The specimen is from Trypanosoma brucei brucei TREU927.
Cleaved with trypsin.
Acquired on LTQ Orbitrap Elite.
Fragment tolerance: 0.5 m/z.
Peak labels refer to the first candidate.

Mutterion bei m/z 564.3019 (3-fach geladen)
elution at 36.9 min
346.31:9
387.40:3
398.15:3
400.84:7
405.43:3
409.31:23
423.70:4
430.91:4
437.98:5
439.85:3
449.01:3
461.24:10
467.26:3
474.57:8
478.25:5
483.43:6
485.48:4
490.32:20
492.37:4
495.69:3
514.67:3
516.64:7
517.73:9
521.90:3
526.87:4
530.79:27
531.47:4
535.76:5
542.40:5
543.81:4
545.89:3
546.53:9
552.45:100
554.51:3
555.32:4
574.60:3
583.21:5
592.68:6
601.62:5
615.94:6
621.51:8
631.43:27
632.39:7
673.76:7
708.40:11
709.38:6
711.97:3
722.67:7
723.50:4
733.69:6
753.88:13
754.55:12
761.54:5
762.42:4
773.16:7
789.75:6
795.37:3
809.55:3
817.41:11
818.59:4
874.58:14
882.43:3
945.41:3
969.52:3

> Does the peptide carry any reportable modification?
Negative.

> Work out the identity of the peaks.
y3 +AQK: 346.31
y4 +D: 461.24
y6 +AV: 631.43
y7 +W: 817.41
y7(2+): 409.31
y14(2+): 753.88
b8: 761.54
b9 +L: 874.58
b10(2+) +W: 530.79
b12(2+) +AV: 615.94
y5-H2O: 542.40
y6 M+1: 632.39
y7 M+1: 818.59

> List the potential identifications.
1) LAGAHPDVLWAVDAQK [high]

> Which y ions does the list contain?
y3, y4, y6, y7 and y14.